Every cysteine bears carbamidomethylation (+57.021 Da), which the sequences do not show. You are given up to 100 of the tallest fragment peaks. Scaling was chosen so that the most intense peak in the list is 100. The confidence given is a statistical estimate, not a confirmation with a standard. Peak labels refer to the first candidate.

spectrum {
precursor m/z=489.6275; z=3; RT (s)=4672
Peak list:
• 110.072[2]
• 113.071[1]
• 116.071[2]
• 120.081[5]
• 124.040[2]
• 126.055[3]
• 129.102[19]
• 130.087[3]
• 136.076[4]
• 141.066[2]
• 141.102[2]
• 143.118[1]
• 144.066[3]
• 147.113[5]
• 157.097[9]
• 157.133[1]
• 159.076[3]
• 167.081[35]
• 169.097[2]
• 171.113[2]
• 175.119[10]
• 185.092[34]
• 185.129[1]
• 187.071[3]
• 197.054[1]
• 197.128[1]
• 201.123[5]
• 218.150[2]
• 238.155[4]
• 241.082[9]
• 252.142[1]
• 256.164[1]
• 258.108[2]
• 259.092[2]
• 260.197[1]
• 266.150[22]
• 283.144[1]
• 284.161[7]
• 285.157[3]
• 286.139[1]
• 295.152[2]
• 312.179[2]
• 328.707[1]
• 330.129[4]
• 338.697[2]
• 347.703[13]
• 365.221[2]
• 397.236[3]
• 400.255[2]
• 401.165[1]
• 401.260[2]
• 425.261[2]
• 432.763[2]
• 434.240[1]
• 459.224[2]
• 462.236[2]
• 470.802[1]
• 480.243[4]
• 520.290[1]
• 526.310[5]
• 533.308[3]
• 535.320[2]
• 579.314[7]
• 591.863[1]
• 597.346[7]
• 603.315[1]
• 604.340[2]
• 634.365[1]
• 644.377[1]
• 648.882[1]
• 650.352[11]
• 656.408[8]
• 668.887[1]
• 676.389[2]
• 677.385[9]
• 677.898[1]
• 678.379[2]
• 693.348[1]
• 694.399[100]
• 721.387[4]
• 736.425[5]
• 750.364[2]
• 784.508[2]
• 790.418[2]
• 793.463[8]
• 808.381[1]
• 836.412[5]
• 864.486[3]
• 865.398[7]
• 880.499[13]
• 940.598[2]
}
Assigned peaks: {"175.119": "y1", "656.408": "y6", "328.707": "y6^2+", "784.508": "y7", "940.598": "y9", "470.802": "y9^2+", "535.320": "y10^2+", "591.863": "y11^2+", "648.882": "y12^2+", "677.385": "y13^2+", "171.113": "b2", "285.157": "b3", "526.310": "y10-18^2+", "668.887": "y13-17^2+", "793.463": "b8-18", "397.236": "b8-18^2+", "143.118": "a2"}
Peptide matches: {"LGNLEGVKPAVLTR": 0.85}
Modified residues: none
Molecular formula: C65H115N19O19
Calculated mass: 1465.8617 Da
Precursor mass error: -0.7 ppm
Matched intensity: 12%
Backbone bonds with an ion: 8 of 13
Precursor neutral mass: 1465.861 Da
Cleavage: one end was not made by the enzyme
Order not fixed by the main ion series: G6-V7, P9-T13

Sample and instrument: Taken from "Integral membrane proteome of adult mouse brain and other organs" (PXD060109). The biological material was derived from Mus musculus. The protease used was trypsin.